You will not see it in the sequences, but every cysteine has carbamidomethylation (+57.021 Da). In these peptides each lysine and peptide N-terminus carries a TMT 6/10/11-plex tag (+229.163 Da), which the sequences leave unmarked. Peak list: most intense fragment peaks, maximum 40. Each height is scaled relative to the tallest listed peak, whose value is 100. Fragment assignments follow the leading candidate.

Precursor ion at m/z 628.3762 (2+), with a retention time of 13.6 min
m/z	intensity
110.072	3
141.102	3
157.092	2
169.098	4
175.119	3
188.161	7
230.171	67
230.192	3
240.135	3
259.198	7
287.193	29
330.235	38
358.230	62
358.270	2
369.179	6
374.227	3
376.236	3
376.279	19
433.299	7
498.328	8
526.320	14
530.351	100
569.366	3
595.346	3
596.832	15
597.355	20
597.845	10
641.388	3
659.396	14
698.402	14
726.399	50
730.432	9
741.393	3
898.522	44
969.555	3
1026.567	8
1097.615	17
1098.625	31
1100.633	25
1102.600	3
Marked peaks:
141.102: internal AP-CO
169.098: internal AP
230.171: intact tag
240.135: internal APA
259.198: a1
287.193: b1
330.235: a2
358.230: b2
369.179: internal PAAE
376.279: y1
433.299: y2
498.328: a4
526.320: b4
530.351: y3
569.366: a5
597.355: b5
641.388: y4-H2O
659.396: y4
698.402: a6
726.399: b6
730.432: y5
898.522: y7
969.555: y8
First choice: GAPAAEPGK 99%
Modifications: only the fixed ones
Formula: C50[13C]8H96N12[15N]2O16
Monoisotopic mass: 1254.7338 Da
Error: +3.2 ppm
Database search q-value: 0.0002
Protein match: Inhibitor of nuclear factor kappa-B kinase-interacting protein (IKBIP, Q70UQ0)
Residues: 14-22
Species: Homo sapiens
Observed mass: 1254.738 Da

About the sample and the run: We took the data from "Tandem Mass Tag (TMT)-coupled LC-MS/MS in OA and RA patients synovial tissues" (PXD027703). The analysed material came from Homo sapiens. Sample details: run type: fraction series; material: synovial tissue; mixed groups: rheumatoid arthritis pools and osteoarthritis pools; extract: high pH reversed-phase peptide fraction. The protease used was trypsin. Instrument: Q Exactive, HCD.